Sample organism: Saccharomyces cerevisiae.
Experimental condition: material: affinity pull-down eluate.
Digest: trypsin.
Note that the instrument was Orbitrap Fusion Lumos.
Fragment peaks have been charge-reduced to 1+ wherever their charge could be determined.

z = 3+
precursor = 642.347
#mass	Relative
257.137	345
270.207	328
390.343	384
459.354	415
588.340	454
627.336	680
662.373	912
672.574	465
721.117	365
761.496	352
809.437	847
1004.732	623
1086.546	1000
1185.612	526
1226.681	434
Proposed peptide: EEIAALIVNYFSSIVEK, fairly confident
Monoisotopic mass: 1924.0193 Da
Intensity explained: 49%
From protein: Small glutamine-rich tetratricopeptide repeat-containing protein 2 (SGT2, Q12118)
Species: Saccharomyces cerevisiae
Observed mass: 1924.019 Da
Order not fixed by the main ion series: E1-L6, N9-Y10, S12-K17
Peaks accounted for: {"1086.546": "y9", "662.373": "y6", "809.437": "y7", "627.336": "b6", "1185.612": "y10"}